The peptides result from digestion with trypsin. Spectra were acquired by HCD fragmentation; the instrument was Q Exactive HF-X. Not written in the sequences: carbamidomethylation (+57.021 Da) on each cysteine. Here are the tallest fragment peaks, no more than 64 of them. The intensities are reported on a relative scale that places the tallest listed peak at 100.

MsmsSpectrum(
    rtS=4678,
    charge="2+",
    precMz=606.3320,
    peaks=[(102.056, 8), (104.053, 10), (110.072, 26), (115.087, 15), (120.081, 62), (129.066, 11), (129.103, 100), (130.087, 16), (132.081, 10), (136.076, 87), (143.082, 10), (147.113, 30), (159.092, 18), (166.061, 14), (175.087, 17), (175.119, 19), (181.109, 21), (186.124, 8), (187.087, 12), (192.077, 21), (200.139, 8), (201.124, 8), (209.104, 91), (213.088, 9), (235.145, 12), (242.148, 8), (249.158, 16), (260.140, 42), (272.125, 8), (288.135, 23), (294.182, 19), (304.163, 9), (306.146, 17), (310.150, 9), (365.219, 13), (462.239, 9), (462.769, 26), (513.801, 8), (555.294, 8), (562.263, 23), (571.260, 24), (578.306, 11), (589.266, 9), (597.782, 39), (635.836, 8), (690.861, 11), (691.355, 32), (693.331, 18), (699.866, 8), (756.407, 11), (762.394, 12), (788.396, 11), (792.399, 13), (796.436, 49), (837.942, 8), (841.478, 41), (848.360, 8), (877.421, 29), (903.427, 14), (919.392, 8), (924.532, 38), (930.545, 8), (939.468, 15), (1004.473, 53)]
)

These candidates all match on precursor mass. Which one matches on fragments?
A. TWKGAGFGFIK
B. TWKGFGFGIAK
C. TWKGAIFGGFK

TWKGAIFGGFK, labeled C. Matched b and y ions: 5 for A, 5 for B and 7 for C.

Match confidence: confident, 99%
Ions assigned: 129.103 [y1-H2O]; 120.081 [immonium F]; 796.436 [y8]; 260.140 [a2]; 924.532 [y9]; 147.113 [y1]; 462.769 [y9²⁺]; 288.135 [b2]; 294.182 [y2]; 159.092 [immonium W]; 130.087 [y1-NH3]; 555.294 [y5]